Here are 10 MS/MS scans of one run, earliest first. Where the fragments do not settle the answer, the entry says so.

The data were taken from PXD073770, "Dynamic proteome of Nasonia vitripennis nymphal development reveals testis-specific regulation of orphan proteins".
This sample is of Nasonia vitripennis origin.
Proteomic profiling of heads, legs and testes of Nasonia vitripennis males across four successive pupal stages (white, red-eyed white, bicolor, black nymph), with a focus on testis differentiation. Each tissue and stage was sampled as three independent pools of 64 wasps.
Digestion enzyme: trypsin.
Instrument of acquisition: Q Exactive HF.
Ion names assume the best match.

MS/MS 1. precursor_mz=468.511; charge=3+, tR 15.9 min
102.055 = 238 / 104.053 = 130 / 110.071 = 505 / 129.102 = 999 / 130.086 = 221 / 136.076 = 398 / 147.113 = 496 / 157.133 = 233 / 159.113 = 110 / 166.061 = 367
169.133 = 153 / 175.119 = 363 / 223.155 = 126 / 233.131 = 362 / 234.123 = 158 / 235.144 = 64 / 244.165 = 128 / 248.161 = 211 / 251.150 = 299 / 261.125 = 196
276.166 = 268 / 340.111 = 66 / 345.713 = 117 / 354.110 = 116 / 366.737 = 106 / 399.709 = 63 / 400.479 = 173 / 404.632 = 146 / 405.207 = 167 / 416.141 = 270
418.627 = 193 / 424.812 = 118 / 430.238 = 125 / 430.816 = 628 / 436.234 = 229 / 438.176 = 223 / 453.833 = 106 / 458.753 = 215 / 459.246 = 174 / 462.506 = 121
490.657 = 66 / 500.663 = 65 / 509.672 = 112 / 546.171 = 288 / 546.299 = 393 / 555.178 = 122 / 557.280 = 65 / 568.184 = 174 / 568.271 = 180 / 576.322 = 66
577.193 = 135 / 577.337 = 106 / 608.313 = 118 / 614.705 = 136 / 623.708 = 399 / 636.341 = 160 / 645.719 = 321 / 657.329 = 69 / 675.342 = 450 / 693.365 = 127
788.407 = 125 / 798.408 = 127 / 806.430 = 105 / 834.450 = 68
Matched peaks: imm. E (102.055), imm. H (110.071), imm. Y (136.076), y1 (175.119), a2 (223.155), b2 (251.150), y2 (276.166), b5²⁺ (354.110), y3 (405.207), b6²⁺ (418.627), y9³⁺ (430.816), precursor-H2O³⁺ (462.506), y8-H2O²⁺ (568.184), y4 (568.271), y8²⁺ (577.193), y9²⁺ (645.719)
Candidate peptides:
#1 IHEC(cam)EEYETR plus a calcium ion in place of two protons (+37.947 Da), site not determined (90%)
Protein: Uncharacterized protein (100118565, A0A7M6UW47); Position in protein: 324-333

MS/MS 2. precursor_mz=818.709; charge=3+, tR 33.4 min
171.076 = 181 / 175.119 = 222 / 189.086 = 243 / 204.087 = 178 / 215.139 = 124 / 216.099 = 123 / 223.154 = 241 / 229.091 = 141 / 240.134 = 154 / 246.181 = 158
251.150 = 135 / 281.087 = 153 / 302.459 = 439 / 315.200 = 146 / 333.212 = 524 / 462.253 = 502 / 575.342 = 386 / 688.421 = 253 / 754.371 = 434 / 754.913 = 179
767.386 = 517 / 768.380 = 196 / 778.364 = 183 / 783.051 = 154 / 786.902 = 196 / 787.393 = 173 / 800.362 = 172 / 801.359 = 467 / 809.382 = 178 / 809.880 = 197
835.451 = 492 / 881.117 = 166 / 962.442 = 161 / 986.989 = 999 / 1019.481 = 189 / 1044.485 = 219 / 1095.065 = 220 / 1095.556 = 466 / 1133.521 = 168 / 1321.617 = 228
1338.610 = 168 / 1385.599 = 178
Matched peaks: b2-H2O (171.076), b2 (189.086), y2 (246.181), y3-H2O (315.200), y3 (333.212), y4 (462.253), y5 (575.342), y6 (688.421), y7 (835.451), y11 (1321.617)
Candidate peptides:
#1 STNNNEENKTEDNQM(ox)LIESVK selected as M+1 (50%)
#2 STNNNEEN(deam)KTEDNQM(ox)LIESVK (25%)

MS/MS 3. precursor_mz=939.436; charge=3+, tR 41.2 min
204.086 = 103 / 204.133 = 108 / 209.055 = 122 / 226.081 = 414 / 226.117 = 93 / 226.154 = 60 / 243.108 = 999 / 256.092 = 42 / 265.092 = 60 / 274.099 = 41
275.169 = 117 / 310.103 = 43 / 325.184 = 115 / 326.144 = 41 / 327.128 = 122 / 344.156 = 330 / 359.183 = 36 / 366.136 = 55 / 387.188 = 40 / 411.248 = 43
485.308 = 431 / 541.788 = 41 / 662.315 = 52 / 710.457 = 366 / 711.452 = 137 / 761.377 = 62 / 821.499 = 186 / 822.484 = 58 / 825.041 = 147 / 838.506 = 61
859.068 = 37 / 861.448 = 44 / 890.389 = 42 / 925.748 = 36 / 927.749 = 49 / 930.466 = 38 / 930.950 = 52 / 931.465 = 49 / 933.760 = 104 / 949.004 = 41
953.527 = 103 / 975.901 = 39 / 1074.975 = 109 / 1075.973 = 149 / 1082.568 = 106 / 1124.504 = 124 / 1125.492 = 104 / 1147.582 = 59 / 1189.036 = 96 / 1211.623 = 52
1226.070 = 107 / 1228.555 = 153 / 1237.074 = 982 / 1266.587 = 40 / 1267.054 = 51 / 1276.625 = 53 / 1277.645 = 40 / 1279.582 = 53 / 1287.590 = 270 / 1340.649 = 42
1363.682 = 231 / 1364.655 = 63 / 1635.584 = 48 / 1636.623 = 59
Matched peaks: y2 (204.133), b2-NH3 (226.081), internal-PQ (226.117), internal-PK (226.154), b2 (243.108), y3 (275.169), internal-PQV (325.184), b3-H2O (326.144), b3-NH3 (327.128), b3 (344.156), y8-NH3²⁺ (411.248), y5 (485.308), y10²⁺ (541.788), y12-NH3²⁺ (662.315), y7 (710.457), y8-NH3 (821.499), y22³⁺ (825.041), y8 (838.506), b8 (890.389), precursor-NH3³⁺ (933.760), y9 (953.527), y19²⁺ (1074.975), y10 (1082.568), y20²⁺ (1124.504), y11 (1211.623), y22-NH3²⁺ (1228.555), y22²⁺ (1237.074), y23²⁺ (1287.590), y12 (1340.649)
Candidate peptides:
#1 NQTPQVAEAEEEQEEEDQPKPLAGK plus a sodium ion in place of a proton (+21.982 Da), site not determined (90%)

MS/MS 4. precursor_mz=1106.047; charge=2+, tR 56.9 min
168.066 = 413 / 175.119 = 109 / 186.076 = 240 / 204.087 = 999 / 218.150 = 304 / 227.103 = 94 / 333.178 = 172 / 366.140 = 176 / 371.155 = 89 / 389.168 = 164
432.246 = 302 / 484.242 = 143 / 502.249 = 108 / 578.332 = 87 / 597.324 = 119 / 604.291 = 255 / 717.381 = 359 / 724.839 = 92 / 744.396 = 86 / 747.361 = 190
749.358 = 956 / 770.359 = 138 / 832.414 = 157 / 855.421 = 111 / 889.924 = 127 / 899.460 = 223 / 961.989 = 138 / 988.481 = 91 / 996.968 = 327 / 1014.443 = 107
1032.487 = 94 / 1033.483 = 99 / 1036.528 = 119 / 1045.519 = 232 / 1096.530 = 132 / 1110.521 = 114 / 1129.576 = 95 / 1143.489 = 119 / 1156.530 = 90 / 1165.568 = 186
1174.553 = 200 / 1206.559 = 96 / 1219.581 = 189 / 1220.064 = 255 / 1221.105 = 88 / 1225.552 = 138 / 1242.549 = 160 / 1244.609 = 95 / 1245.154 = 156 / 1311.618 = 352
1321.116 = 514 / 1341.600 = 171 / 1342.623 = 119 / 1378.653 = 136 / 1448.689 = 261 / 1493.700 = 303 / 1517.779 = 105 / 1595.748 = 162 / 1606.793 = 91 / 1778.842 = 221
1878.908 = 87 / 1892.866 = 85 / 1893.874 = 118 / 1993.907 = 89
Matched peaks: y2 (218.150), y3 (333.178), b4-H2O (371.155), b4 (389.168), y4 (432.246), b5-H2O (484.242), b5 (502.249), b6-H2O (597.324), y6 (604.291), y7 (717.381), y14²⁺ (724.839), b7-H2O (744.396), b14²⁺ (747.361), y8 (832.414), b17²⁺ (889.924), b8 (899.460), y18²⁺ (961.989), y10 (988.481), b19²⁺ (996.968), b20²⁺ (1032.487), b9 (1036.528), y11 (1045.519), precursor-H2O²⁺ (1096.530), y12-H2O (1156.530), b10 (1165.568), y12 (1174.553), y13 (1311.618), b13 (1378.653), y14 (1448.689), b14 (1493.700), y15 (1595.748), b15 (1606.793), b17 (1778.842)
Candidate peptides:
#1 TADTILFHHEGGVDIGDVDAK selected as M+1 (99%)
PTMs: none; Calculated monoisotopic mass: 2209.0651 Da; Matched intensity: 49%; Protein: ATP-citrate synthase (100119651, A0A7M7H182); Position in protein: 127-147; Order not fixed by the main ion series: T1-D3, G12-V13, G16-D17

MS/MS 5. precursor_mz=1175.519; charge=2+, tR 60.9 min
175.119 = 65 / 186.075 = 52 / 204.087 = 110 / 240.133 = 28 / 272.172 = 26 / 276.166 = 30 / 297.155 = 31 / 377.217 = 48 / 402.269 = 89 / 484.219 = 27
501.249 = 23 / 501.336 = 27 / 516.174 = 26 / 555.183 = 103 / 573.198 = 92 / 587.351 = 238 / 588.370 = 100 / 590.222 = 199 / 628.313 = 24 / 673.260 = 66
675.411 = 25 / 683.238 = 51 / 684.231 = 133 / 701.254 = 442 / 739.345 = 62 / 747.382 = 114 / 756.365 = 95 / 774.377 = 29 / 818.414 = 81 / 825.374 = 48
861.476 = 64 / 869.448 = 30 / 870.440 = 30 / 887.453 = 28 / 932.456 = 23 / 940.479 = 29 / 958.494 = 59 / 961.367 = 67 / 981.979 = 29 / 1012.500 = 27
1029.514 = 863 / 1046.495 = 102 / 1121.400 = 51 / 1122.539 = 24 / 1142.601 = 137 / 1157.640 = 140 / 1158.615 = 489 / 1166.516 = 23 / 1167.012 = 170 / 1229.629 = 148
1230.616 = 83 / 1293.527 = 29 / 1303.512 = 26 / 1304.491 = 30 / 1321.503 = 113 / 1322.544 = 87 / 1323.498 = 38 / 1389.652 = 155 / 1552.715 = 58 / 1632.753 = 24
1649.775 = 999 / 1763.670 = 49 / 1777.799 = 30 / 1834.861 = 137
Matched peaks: y1 (175.119), y2 (276.166), y3 (377.217), b4 (516.174), b5-H2O (555.183), b5 (573.198), y5 (587.351), a6 (673.260), b6-H2O (683.238), b6-NH3 (684.231), b6 (701.254), y6 (747.382), y7 (818.414), y8 (932.456), b8 (961.367), y17²⁺ (981.979), y9-NH3 (1012.500), y9 (1029.514), y18²⁺ (1046.495), b9 (1121.400), y10 (1142.601), precursor-H2O²⁺ (1166.516), precursor-NH3²⁺ (1167.012), y11 (1229.629), a11 (1293.527), b11-H2O (1303.512), b11-NH3 (1304.491), b11 (1321.503), y12 (1389.652), y13 (1552.715), y14-NH3 (1632.753), y14 (1649.775), b15 (1763.670), y16 (1834.861)
Candidate peptides:
#1 C(pyrocam)DEKGQPYC(cam)SLPNAC(cam)PLTTR (75%)

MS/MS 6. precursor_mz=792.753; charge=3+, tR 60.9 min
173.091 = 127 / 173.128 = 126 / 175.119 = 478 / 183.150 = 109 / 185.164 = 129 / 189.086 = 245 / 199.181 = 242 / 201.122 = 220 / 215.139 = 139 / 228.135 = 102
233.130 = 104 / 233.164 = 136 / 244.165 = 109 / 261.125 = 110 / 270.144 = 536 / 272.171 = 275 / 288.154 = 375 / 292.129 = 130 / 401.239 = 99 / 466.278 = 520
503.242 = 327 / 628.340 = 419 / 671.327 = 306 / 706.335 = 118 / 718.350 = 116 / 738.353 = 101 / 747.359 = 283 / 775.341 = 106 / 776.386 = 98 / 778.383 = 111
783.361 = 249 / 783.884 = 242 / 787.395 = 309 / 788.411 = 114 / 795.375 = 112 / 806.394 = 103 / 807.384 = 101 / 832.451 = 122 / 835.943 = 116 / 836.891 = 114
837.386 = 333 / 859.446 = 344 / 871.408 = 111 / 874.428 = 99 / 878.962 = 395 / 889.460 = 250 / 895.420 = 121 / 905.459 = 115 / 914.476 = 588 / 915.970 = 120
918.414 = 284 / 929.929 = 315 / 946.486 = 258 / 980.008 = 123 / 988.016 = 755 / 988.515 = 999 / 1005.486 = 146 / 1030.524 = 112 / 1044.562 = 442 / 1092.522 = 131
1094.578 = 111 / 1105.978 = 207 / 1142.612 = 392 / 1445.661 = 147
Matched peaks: b2 (189.086), y2-NH3 (201.122), b3-H2O (270.144), b3 (288.154), b4 (401.239), y12-NH3²⁺ (628.340), y17²⁺ (878.962), y18²⁺ (914.476), y19²⁺ (988.016), y19²⁺ 13C (988.515), y20²⁺ (1044.562)
Candidate peptides:
#1 TSVIFAGDVNVDKNNVGIKGEAK selected as M+1 (45%)

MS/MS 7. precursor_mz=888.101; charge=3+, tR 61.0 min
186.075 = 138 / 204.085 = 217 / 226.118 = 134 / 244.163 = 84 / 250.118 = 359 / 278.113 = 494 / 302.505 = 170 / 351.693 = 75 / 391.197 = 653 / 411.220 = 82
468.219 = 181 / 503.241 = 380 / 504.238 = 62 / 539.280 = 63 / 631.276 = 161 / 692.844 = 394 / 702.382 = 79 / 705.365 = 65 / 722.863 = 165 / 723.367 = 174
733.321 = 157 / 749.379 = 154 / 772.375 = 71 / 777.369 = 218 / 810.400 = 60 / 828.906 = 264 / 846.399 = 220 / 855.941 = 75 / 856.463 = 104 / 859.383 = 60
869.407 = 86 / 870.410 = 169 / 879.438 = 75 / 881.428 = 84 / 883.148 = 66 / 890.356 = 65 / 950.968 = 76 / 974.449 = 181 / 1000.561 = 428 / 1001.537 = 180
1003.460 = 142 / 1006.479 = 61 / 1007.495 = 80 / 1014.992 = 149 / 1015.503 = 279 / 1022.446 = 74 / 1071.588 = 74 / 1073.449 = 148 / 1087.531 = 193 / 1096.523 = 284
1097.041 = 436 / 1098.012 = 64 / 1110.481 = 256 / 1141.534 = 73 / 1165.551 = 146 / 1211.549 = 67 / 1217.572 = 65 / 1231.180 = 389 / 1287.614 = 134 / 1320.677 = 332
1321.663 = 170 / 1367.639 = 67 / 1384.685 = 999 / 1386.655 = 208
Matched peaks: y5²⁺ (351.693), b5 (468.219), b6 (631.276), y5 (702.382), y12²⁺ (722.863), y12²⁺ 13C (723.367), y14²⁺ (828.906), precursor-NH3³⁺ (881.428), b8 (890.356), y16²⁺ (950.968), b9 (1003.460), y17-NH3²⁺ (1006.479), y17²⁺ (1014.992), y18-H2O²⁺ (1087.531), y18²⁺ (1096.523)
Candidate peptides:
#1 GSSVHYQMIPDASNELIDERIER selected as M+3 (90%)
PTMs: none; Calculated monoisotopic mass: 2658.2708 Da; Matched intensity: 18%; Protein: Isoleucine--tRNA ligase, cytoplasmic (100119155, A0A7M7GD49); Position in protein: 800-822; Order not fixed by the main ion series: G1-H5, P10-D11, A12-D18, E19-R23

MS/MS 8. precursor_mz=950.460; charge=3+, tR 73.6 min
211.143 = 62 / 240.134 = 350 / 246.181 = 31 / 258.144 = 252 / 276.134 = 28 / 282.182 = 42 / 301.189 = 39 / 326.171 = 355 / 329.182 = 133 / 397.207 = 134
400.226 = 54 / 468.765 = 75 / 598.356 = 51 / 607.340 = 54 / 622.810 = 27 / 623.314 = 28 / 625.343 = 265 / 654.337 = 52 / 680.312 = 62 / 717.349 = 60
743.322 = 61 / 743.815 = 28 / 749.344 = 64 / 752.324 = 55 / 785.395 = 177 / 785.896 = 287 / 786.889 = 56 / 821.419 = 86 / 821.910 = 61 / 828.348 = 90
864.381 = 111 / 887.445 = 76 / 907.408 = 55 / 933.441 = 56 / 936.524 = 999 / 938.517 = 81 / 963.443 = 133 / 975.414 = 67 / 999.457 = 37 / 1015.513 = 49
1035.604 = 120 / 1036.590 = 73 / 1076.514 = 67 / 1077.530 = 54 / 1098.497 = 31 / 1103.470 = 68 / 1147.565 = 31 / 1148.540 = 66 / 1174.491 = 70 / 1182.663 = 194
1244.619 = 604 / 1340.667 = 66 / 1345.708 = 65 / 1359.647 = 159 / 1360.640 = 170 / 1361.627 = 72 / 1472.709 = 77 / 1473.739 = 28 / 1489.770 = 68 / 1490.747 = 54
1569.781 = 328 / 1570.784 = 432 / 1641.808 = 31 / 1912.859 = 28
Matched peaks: y3 (400.226), y8²⁺ (468.765), y5 (625.343), b13²⁺ (680.312), b15-H2O²⁺ (743.322), b15-NH3²⁺ (743.815), b15²⁺ (752.324), b7 (828.348), b17²⁺ (907.408), y8 (936.524), b8 (975.414), y9 (1035.604), b9 (1103.470), b10 (1174.491), y10 (1182.663), y11 (1345.708), y13 (1489.770), b18 (1912.859)
Candidate peptides:
#1 MQHM(ox)GQVFQAGGAGSYFVPTLPQPQR selected as M+1 (55%)
#2 M(ox)QHMGQVFQAGGAGSYFVPTLPQPQR selected as M+1 (35%)
Protein: Polyadenylate-binding protein (100113726, A0A7M7J6Q0); Position in protein: 393-418

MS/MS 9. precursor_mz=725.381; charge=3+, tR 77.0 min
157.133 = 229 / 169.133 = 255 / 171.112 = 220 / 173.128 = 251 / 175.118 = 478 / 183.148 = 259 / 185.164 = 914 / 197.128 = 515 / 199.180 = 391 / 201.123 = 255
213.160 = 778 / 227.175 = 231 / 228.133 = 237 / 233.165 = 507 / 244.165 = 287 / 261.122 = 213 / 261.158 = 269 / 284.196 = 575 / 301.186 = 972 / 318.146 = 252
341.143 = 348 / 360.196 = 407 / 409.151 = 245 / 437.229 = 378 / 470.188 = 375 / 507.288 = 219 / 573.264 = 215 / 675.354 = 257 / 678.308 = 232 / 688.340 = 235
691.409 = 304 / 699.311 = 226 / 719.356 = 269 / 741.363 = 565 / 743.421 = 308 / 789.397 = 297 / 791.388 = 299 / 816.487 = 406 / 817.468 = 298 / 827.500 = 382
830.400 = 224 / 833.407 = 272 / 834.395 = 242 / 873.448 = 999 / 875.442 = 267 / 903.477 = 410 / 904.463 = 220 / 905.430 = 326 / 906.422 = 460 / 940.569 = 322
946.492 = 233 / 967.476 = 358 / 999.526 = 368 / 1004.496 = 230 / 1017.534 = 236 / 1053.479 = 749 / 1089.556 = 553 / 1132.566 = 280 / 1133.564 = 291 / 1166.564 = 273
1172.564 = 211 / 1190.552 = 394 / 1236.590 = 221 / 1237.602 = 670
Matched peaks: a2 (157.133), y1 (175.118), b5 (507.288), y6 (688.340), b7 (691.409), y14²⁺ (741.363), y7 (789.397), y9 (999.526)
Candidate peptides:
#1 IAPPQAIPPAGC(cam)PITPDGLMR selected as M+2 (90%)
PTMs: carbamidomethylation on C12; Calculated monoisotopic mass: 2171.1231 Da; Matched intensity: 12%; Order not fixed by the main ion series: I1-Q5, A6-I7, P8-C12, P13-I14, P16-M20

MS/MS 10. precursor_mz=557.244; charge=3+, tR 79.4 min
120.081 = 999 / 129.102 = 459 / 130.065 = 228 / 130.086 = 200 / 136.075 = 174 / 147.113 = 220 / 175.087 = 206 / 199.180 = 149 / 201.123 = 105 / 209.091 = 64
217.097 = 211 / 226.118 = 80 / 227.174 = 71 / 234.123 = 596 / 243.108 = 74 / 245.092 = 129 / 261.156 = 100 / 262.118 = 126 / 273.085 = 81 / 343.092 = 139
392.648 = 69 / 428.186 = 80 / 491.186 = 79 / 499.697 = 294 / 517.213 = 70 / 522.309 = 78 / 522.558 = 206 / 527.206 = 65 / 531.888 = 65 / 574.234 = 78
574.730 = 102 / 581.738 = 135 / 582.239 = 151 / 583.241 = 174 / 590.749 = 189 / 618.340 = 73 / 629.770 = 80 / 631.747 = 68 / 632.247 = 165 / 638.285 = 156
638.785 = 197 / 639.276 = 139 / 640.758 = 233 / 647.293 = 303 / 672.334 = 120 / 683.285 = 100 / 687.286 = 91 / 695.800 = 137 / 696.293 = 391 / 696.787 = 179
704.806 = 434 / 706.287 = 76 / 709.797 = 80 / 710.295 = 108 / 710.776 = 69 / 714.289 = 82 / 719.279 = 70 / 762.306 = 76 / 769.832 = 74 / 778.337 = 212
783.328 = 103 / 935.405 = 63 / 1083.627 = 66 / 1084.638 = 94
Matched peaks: imm. F (120.081), y1-H2O (129.102), y1-NH3 (130.086), imm. Y (136.075), y1 (147.113), a2 (234.123), b2-NH3 (245.092), y2 (261.156), b2 (262.118), y10-NH3²⁺ (582.239), y10²⁺ (590.749), y11-H2O²⁺ (638.285), y11-NH3²⁺ (638.785), y11²⁺ (647.293), y5 (672.334), y12-H2O²⁺ (695.800), y12-NH3²⁺ (696.293), y12²⁺ (704.806), y13-NH3²⁺ (769.832), y13²⁺ (778.337)
Candidate peptides:
#1 NFDIAANVDYFTNK and a calcium ion in place of two protons (+37.947 Da), position not fixed by the fragments (90%)